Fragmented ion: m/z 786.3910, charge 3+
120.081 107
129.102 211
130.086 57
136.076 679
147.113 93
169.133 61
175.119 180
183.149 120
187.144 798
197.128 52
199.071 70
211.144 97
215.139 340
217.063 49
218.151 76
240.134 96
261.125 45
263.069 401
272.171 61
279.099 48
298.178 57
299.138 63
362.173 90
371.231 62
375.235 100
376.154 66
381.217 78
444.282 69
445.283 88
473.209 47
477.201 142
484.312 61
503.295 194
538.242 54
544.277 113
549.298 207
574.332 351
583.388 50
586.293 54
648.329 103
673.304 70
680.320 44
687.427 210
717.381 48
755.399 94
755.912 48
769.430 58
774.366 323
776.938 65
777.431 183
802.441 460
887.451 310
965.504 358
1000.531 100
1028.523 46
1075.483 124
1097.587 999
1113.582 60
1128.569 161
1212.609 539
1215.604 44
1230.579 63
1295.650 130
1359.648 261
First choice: EKLIVDAGSDNSYYDLAQSLR - 0.99
Modifications: none
Molecular formula: C102H161N27O37
Monoisotopic mass: 2356.1547 Da
Intensity explained: 28%
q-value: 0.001
Protein: Fibrinogen C-terminal domain-containing protein (fga, A0A8C4DM08)
Neutral mass: 2356.151 Da
Stretches of unproven order: E1-L3, D6-D10, D15-L16, S19-L20
Interpreted peaks: 136.076: Imm-Y | 802.441: y7 | 965.504: y8 | 574.332: y5 | 503.295: y4 | 175.119: y1 | 1128.569: y9 | 375.235: y3 | 1000.531: a10 | 240.134: b2-18 | 371.231: b3 | 484.312: b4 | 583.388: b5 | 1028.523: b10 | 1215.604: y10

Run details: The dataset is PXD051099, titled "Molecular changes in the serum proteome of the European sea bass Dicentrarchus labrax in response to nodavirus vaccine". The sample was obtained from Dicentrarchus labrax. Sample details: material: blood serum. The peptides come from proteins digested with trypsin. The data come from Orbitrap Exploris 480.